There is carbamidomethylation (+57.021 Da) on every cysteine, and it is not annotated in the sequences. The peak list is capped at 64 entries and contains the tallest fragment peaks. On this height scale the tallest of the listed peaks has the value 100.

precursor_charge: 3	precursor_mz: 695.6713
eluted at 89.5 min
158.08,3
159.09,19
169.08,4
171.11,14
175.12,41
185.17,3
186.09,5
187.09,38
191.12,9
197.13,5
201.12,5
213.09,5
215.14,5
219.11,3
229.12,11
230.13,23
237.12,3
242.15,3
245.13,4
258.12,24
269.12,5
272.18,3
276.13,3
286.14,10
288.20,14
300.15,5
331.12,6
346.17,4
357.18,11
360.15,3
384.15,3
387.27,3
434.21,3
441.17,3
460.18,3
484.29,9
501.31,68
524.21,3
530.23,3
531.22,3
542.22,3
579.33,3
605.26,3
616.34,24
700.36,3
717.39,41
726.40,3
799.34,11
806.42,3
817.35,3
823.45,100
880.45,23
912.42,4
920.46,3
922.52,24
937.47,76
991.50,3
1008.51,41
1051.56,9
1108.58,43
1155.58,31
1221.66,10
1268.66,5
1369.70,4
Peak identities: 175.12 [y1 +R], 288.20 [y2 +I], 387.27 [y3 +V], 501.31 [y4 +N], 616.34 [y5 +D], 717.39 [y6 +T], 880.45 [y7 +Y], 937.47 [y8 +G], 1008.51 [y9 +A], 1155.58 [y10 +F], 1268.66 [y11 +L], 1369.70 [y12 +T], 258.12 [b2 +AW], 531.22 [b5 +SAD], 817.35 [b8 +GQT], 484.29 [y4-17], 700.36 [y6-17], 920.46 [y8-17], 799.34 [b8-18], 912.42 [b9-18], 230.13 [a2], 186.09 [int(GQ)], 191.12 [int(FA-28)], 197.13 [int(TL-18)], 215.14 [int(TL)], 219.11 [int(FA)], 276.13 [int(FAG)], 331.12 [int(TDN)], 460.18 [int(WSAD)], 159.09 [imm W]
Peptide call: AWSADGQTLFAGYTDNVIR
ID confidence: very high
Mods: none; Elemental formula: C93H137N25O30; Precursor mass error: -2.0 ppm; Explained intensity: 59%; Bonds covered: 14 of 18; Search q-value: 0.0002; Source protein: Small ribosomal subunit protein RACK1 (ASC1, P38011); Residues: 293-311; Observed mass: 2083.992 Da; Termini: one end was not made by the enzyme; Order taken from the database: A1-W2, S3-D5, G6-Q7

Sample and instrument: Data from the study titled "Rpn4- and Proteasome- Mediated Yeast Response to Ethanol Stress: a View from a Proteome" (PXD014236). Origin (species): Saccharomyces cerevisiae. Experimental condition: medium: YPD. The peptides come from proteins digested with trypsin. Run on Q Exactive HF.